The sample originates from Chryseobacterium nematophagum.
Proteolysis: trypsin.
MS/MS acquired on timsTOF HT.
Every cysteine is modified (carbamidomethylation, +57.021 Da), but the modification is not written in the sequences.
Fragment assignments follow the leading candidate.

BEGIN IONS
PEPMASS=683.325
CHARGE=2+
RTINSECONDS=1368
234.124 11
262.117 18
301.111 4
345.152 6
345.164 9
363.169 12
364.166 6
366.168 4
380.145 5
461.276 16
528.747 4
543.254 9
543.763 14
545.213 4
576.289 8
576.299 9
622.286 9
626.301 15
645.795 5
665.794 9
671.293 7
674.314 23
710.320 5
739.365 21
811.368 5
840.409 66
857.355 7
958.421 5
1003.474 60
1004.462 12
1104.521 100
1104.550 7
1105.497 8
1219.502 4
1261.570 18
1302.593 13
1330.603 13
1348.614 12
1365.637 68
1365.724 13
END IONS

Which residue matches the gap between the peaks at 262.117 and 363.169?
Measured gap 101.052 versus residue mass 101.048: a match to threonine (T).

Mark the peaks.
461.28 → y4
576.30 → y5
739.37 → y6
840.41 → y7
1003.47 → y8
1104.52 → y9
626.30 → y10^2+
262.12 → b2
363.17 → b3
543.76 → y9-H2O^2+
345.15 → b3-H2O
234.12 → a2
674.31 → prec-H2O^2+
1365.64 → prec
366.17 → internal TYT
380.15 → internal TYD

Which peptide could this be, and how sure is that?
NFTYTYDKGEK
P(correct): 0.99

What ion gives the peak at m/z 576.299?
m/z 576.299 is assigned as y5, that is, the last 5 residues (DKGEK), charge 1+.

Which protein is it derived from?
Lipocalin-like domain-containing protein (D1632_17625, A0A3M7L5W8), residues 96 to 106; the same sequence is also encoded elsewhere (other genes: 1).